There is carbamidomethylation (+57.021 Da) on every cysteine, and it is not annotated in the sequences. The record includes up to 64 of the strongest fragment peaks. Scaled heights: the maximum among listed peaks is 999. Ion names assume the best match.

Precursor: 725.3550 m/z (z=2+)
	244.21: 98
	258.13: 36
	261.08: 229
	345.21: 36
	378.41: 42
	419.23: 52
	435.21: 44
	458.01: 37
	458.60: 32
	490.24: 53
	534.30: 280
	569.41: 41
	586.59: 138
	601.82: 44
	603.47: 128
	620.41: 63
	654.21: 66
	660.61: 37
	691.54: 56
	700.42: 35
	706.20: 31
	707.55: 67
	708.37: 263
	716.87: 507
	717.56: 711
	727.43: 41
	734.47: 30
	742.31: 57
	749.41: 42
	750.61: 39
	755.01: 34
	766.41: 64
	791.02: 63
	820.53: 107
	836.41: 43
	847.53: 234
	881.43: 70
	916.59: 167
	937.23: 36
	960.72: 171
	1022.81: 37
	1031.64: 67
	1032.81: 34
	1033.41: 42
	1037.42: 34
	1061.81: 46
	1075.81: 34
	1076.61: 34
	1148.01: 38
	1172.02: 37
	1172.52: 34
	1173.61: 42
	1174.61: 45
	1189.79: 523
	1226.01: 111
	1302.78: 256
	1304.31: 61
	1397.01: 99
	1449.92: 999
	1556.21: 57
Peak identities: 261.08 -> y2 +NK; 490.24 -> y4 +ND; 603.47 -> y5 +L; 916.59 -> y8 +TVI; 1031.64 -> y9 +D; 1302.78 -> y11 +RD; 419.23 -> b3 +FRD; 534.30 -> b4 +D; 734.47 -> b6 +TV; 847.53 -> b7 +I; 960.72 -> b8 +L; 1189.79 -> b10 +ND; 244.21 -> y2-NH3; 586.59 -> b10-H2O²⁺; 1032.81 -> y9 iso1
Possible identities:
  FRDDTVILNDNK, 99%
Theoretical neutral mass: 1448.7260 Da | Bond coverage: 7 of 11 | From protein: Branched-chain-amino-acid aminotransferase (ilvE2, A0A975GKB3) | Stretches of unproven order: R2-D3, T5-V6, N9-D10, N11-K12

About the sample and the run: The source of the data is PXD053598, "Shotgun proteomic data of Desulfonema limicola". The analysed material came from Desulfonema limicola str. Jadebusen. Cell pellets lysed in urea/thiourea buffer, reduced, alkylated, trypsin in-solution digest; 1 µg peptides on nanoRSLC trap plus 25 cm C18 column, 240-min gradient, captive spray ESI positive, amaZon speed ETD ion trap, top-20 MS/MS. Conditions of this sample: strain: Jadebusen; material: cells; extract: whole-cell urea/thiourea lysate, tryptic in-solution digest (shotgun). Proteolytic enzyme: trypsin. The instrument used was Bruker Daltonics amaZon series. Fragment m/z values are accurate only to about 0.5.